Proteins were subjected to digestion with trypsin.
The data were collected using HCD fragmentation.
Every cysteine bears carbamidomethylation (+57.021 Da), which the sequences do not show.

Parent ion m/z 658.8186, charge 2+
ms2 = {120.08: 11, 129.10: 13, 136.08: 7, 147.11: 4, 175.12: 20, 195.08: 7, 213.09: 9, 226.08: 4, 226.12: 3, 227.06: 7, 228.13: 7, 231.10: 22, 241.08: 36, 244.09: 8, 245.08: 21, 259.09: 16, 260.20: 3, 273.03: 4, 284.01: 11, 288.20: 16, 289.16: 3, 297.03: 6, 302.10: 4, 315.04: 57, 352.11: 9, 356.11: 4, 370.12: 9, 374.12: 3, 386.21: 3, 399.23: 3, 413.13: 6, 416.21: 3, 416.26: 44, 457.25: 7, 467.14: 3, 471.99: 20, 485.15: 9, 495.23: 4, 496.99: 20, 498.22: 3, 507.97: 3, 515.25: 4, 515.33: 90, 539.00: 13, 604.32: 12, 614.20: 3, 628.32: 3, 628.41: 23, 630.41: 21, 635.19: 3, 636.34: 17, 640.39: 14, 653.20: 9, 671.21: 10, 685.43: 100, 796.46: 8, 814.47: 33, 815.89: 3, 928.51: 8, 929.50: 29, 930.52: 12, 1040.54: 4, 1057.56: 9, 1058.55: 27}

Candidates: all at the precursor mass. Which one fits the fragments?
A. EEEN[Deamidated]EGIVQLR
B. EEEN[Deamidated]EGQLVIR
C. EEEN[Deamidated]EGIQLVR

A

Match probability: 99%
Fragment ions: 685.43: y6, 515.33: y4, 416.26: y3, 241.08: b2-H2O, 814.47: y7, 929.50: y8, 1058.55: y9, 628.41: y5, 231.10: a2, 245.08: EN[Deamidated] internal, 175.12: y1, 288.20: y2, 259.09: b2, 671.21: b6-H2O, 485.15: b4-H2O, 370.12: b3-H2O, 796.46: y7-H2O, 228.13: VQ internal, 227.06: EN[Deamidated]-H2O internal, 356.11: EEN[Deamidated]-H2O internal, 1040.54: y9-H2O, 302.10: N[Deamidated]EG internal, 399.23: y3-NH3, 374.12: EEN[Deamidated] internal